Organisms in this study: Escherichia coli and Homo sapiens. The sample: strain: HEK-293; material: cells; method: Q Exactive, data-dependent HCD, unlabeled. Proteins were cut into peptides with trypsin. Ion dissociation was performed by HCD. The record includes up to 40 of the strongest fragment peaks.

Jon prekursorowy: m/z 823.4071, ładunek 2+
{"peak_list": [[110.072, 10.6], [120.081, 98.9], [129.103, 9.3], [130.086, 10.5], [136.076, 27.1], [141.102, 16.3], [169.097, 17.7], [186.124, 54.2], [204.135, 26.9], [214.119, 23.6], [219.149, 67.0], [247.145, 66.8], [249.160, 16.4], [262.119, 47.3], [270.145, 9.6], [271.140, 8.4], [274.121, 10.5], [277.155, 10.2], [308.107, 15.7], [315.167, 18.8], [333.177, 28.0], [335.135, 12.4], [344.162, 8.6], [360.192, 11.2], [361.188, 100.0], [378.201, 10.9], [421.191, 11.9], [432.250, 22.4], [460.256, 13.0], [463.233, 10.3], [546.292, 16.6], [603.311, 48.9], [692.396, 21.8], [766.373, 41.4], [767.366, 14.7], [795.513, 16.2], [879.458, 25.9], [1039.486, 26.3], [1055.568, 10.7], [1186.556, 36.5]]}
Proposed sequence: VFNVFC[Carbamidomethyl]LYGNVE[Carbamidomethyl]K
Confidence in the match: outside chance
Competing matches: VFNVFC[Carbamidomethyl]LYGNVEK[Carbamidomethyl], outside chance
Observed mass: 1644.800 Da
Marked peaks (top candidate): 361.188 b_3 | 120.081 immonium F | 219.149 a_2 | 247.145 b_2 | 186.124 int. NV-CO | 603.311 y_5 | 262.119 int. FN | 766.373 y_6 | 1186.556 y_9 | 333.177 y_2 | 136.076 immonium Y | 1039.486 y_8 | 879.458 y_7 | 214.119 int. NV | 432.250 y_3 | 315.167 y_2-H2O | 546.292 y_4 | 249.160 int. LY-CO | 308.107 int. FC[Carbamidomethyl] | 460.256 b_4 | 335.135 int. YGN | 421.191 int. FC[Carbamidomethyl]L | 130.086 y_1-NH3 | 274.121 int. C[Carbamidomethyl]L | 277.155 int. LY | 129.103 y_1-H2O | 344.162 b_3-NH3 | 271.140 int. GNV